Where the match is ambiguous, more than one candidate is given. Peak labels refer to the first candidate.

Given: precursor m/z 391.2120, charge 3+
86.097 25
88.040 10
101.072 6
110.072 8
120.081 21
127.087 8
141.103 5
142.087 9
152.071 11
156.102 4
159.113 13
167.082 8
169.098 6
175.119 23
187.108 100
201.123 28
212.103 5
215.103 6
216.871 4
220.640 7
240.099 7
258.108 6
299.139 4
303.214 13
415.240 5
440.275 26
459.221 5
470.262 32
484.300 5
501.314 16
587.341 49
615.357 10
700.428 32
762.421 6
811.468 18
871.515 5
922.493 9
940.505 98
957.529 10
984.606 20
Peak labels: [(175.119, "y1 +R"), (303.214, "y2 +K"), (440.275, "y3 +H"), (220.640, "y3²⁺"), (587.341, "y4 +F"), (700.428, "y5 +I"), (415.240, "y6²⁺ +E"), (957.529, "y7 +Q"), (215.103, "b2 +DV"), (811.468, "y6-H2O"), (940.505, "y7-NH3"), (470.262, "y7-H2O²⁺"), (88.040, "a1"), (187.108, "a2"), (240.099, "int(QE-H2O)"), (258.108, "int(QE)"), (86.097, "imm L/I"), (101.072, "imm Q"), (110.072, "imm H"), (120.081, "imm F")]
Hits:
1. DVQEIFHKR	0.99
Modifications: none; Calculated monoisotopic mass: 1170.6146 Da; Mass error: -0.3 ppm; Explained intensity: 73%; Backbone bonds with an ion: 7 of 8; Source protein: Probable guanine nucleotide exchange factor MCF2L2 (MCF2L2, Q86YR7); Location: 511-519; Taxon: Homo sapiens; Order not shown by the fragments: D1-V2

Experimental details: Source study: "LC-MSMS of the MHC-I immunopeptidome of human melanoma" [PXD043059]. This one is from Homo sapiens. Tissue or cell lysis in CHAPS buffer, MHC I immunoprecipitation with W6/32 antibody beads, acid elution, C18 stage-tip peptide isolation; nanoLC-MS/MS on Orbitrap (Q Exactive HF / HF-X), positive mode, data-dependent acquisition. Recorded for this sample: extract: MHC class I immunoprecipitated peptides. No protease was added before measurement.